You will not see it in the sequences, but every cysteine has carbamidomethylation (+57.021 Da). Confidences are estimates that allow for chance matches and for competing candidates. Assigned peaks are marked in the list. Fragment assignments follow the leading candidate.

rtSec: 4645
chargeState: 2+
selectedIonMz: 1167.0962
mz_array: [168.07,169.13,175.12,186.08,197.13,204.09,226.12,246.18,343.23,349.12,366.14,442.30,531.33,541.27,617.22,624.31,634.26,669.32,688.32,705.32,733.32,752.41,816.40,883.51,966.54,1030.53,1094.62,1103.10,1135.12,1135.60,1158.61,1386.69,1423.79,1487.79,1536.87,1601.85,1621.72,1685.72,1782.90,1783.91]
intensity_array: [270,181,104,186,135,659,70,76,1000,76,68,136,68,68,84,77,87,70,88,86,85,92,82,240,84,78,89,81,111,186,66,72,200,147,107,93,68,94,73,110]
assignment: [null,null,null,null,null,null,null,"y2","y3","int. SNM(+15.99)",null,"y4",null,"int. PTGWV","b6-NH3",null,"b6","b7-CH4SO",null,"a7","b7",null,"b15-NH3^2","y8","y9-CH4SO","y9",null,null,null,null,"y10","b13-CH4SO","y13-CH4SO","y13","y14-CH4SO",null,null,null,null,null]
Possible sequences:
1. DGISNM(+15.99)VISEIKM(+15.99)PTGWVPVK [probable, 90%]
Mods: oxidation on M6 and oxidation on M13; Molecular formula: C103H169N25O32S2; Precursor error: -1.2 ppm; Intensity explained: 50%; Bond coverage: 9 of 20; Taxon: Dreissena polymorpha; Order not shown by the fragments: D1-M6, S9-I11, P14-W17, V20-K21

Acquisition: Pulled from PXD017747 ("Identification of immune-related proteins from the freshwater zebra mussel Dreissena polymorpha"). The specimen is from Dreissena polymorpha. For digestion, trypsin was used. Data acquired on Q Exactive HF.